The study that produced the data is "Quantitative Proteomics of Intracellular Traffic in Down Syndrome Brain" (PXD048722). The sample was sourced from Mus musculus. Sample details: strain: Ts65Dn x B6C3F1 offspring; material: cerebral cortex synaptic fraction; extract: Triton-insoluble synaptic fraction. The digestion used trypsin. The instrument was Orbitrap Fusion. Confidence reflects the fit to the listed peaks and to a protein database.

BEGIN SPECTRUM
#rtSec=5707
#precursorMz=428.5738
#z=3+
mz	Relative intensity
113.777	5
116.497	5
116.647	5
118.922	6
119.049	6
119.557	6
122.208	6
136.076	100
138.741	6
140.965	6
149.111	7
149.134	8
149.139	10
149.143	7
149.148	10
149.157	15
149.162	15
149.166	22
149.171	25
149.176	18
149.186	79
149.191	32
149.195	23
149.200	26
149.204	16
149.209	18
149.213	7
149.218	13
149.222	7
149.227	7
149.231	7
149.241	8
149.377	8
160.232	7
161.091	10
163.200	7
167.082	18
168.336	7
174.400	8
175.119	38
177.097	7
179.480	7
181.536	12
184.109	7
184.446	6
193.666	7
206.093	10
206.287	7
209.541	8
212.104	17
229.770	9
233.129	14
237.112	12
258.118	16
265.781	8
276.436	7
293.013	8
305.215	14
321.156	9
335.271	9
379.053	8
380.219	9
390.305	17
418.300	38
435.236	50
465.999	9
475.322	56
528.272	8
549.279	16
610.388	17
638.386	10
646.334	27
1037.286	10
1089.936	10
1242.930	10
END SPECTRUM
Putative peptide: [+304.2071]-LGYPNPYR (98%)
Modified residues: a TMTpro tag on the N-terminus
Elemental formula: C54[13C]7H91N13[15N]2O15
Theoretical neutral mass: 1282.6995 Da
Precursor error: +0.1 ppm
Matched intensity: 35%
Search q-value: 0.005
Protein: Ferrochelatase, mitochondrial (Fech, P22315)
Protein positions: 290-297
Stretches of unproven order: P6-Y7
What each peak is:
136.076,imm Y
175.119,y1
305.215,cleaved tag
321.156,y2-NH3
390.305,a1
418.300,b1
435.236,y3
475.322,b2
549.279,y4
610.388,a3
638.386,b3
646.334,y5